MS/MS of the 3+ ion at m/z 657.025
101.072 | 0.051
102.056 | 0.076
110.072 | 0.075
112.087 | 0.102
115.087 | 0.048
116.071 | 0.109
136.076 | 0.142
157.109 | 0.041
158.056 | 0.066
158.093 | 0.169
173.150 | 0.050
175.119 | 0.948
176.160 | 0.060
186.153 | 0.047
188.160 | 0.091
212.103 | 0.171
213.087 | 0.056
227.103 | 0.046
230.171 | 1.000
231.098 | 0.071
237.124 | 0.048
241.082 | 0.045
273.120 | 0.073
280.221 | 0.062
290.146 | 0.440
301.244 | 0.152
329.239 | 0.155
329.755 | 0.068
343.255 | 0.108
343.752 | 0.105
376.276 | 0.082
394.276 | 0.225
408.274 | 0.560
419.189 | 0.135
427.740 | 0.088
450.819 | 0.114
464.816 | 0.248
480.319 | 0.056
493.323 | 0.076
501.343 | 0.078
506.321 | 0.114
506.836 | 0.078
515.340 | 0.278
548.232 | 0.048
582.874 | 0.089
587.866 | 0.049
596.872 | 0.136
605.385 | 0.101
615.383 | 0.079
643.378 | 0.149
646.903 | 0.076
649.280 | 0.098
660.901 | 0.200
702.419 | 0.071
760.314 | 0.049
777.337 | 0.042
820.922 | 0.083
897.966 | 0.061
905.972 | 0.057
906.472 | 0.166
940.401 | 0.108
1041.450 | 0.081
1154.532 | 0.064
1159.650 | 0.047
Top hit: [TMT6plex]-VK[TMT6plex]ELTYQTEEDR, probability 0.99
Formula: C80[13C]8H143N19[15N]2O29
Monoisotopic mass: 1968.0570 Da
Precursor neutral mass: 1968.053 Da
Order not fixed by the main ion series: none
Peak assignments:
ion	m/z
cleaved tag	230.171
y1	175.119
b3++	408.274
y2	290.146
b5++	515.340
b4++	464.816
b7++	660.901
y1-NH3	158.093
b1	329.239
a1	301.244
immonium Y	136.076
b6++	596.872
y3	419.189
y7	940.401
b2++	343.752
immonium R-NH3	112.087
y5	649.280
y11++	820.922
y8	1041.450
immonium E	102.056
y2-NH3	273.120
TE internal	231.098
b8-H2O++	702.419
y9	1154.532
TE-H2O internal	213.087
immonium Q	101.072
b6-H2O++	587.866
y6-NH3	760.314
y4	548.232
y6	777.337
y1-H2O	157.109

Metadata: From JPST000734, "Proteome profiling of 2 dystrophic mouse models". Derived from Mus musculus. Sample conditions: strain: C57BL/6 background; material: tibialis anterior muscle; health: mixed: healthy and Duchenne muscular dystrophy models; time: 16 weeks of age; multiplexed genotypes: wild type, mdx, mdx52 (3 mice each); fraction: IEF fraction 47. Protease: trypsin. MS/MS on Q Exactive, fragmentation by HCD.